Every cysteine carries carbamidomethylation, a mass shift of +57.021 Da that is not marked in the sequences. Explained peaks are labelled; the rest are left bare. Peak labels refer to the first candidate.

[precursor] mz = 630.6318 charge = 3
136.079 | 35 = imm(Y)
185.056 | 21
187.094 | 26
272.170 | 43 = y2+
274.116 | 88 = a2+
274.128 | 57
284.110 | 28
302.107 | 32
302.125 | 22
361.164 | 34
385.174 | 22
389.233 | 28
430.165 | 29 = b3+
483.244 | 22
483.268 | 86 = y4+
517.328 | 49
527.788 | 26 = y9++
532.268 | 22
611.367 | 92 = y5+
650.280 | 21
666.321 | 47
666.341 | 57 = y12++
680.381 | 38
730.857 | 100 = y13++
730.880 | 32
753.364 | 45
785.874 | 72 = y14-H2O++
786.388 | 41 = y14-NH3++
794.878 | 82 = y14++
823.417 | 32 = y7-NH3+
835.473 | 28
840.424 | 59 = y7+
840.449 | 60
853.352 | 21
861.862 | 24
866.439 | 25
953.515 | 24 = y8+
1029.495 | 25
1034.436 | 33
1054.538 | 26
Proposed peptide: DWQEGGYTINDKPNPR
Reliability: 99%
Molecular formula: C82H120N24O28; Calculated mass: 1888.8704 Da; Error: +1.7 ppm; Bonds covered: 9 of 15; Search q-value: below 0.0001; Source protein: Long-chain-fatty-acid--CoA ligase 4 (ACSL4, O60488); Position in protein: 501-516; Order taken from the database: D1-W2, G5-Y7, N10-D11, P13-N14, P15-R16

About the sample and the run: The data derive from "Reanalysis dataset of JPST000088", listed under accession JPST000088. Source species: Homo sapiens. Enzymatic digestion was performed using trypsin. The measurements were made on TripleTOF 5600.